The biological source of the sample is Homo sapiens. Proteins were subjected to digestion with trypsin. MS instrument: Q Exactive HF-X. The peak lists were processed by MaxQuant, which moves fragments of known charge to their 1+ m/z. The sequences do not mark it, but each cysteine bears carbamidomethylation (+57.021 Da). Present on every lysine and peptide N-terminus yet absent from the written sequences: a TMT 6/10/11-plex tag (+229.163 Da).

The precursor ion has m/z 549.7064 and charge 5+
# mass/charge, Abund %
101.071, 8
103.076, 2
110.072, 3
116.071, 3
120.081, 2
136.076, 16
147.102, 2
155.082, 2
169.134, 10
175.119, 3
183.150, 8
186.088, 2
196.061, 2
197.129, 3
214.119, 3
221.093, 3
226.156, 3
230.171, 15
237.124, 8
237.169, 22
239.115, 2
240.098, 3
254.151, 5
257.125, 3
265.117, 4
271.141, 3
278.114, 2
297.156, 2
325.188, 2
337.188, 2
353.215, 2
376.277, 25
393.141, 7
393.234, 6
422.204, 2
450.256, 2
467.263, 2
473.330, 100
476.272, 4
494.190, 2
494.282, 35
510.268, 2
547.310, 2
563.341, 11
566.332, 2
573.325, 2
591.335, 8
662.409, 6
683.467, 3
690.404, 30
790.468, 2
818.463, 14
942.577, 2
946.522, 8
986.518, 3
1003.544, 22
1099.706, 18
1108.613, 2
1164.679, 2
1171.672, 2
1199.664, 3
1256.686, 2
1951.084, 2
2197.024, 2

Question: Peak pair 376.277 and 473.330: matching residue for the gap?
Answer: Delta = 97.053; match: proline (P) (residue mass 97.053).

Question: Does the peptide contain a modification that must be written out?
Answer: The answer is no.

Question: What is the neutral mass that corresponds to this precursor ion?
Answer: 2743.496 Da = 5 × (m/z − 1.00728).

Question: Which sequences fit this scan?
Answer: YTPVQQGPVGVNVTYGGDPIPK
Estimated confidence: confident

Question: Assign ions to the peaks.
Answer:
| m/z | ion |
|---|---|
| 101.071 | immonium Q |
| 136.076 | immonium Y |
| 155.082 | internal GP |
| 169.134 | internal PV-28 |
| 186.088 | internal QG |
| 197.129 | internal PV |
| 214.119 | internal VN |
| 221.093 | internal YG |
| 230.171 | whole tag |
| 237.124 | internal TY-28 |
| 237.169 | y2^2 |
| 254.151 | internal GPV |
| 257.125 | internal QQ |
| 265.117 | internal TY |
| 271.141 | internal GVN |
| 278.114 | internal YGG |
| 325.188 | internal PVQ |
| 376.277 | y1 |
| 393.141 | internal YGGD |
| 393.234 | b1 |
| 467.263 | internal PVGVN |
| 473.330 | y2 |
| 476.272 | b2-18 |
| 494.282 | b2 |
| 510.268 | internal PVQQG |
| 563.341 | a3 |
| 566.332 | internal PVGVNV |
| 573.325 | b3-18 |
| 591.335 | b3 |
| 662.409 | a4 |
| 683.467 | y4 |
| 690.404 | b4 |
| 790.468 | a5 |
| 818.463 | b5 |
| 946.522 | b6 |
| 986.518 | b7-17 |
| 1003.544 | b7 |
| 1171.672 | a9 |
| 1199.664 | b9 |
| 1256.686 | b10 |

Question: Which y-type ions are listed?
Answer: y1, y2 and y4.

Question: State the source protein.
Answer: Filamin-A (FLNA, P21333), residues 937 to 958.